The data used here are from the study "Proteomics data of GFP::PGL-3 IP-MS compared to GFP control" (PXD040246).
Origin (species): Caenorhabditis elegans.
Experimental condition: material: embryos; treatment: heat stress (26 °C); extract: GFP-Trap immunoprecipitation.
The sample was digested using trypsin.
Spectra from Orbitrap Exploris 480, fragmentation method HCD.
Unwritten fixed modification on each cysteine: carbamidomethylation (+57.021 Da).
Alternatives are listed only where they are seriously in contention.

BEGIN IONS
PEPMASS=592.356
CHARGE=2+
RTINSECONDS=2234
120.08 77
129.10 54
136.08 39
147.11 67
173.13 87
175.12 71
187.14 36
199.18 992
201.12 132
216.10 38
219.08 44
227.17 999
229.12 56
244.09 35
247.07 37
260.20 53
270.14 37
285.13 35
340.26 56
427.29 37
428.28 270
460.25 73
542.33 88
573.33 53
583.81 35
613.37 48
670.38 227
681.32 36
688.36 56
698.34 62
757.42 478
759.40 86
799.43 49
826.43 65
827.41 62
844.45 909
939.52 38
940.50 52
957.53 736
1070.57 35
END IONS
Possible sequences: {"LLLSSGANPALK": "99%"}
Mods: none
Molecular formula: C53H94N14O16
Calculated mass: 1182.6972 Da
Explained intensity: 85%
Bond coverage: 9 of 11
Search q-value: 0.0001
Residues the ladder does not order: P9-A10
Annotation: 227.17 -> b2+ | 199.18 -> a2+ | 844.45 -> y9+ | 957.53 -> y10+ | 757.42 -> y8+ | 428.28 -> y4+ | 670.38 -> y7+ | 201.12 -> internal-LS | 542.33 -> y5+ | 173.13 -> internal-LS-CO | 147.11 -> y1+ | 826.43 -> y9-H2O+ | 827.41 -> y9-NH3+ | 340.26 -> b3+ | 129.10 -> y1-H2O+ | 260.20 -> y2+ | 940.50 -> y10-NH3+ | 613.37 -> y6+ | 939.52 -> y10-H2O+ | 216.10 -> internal-SGA | 427.29 -> b4+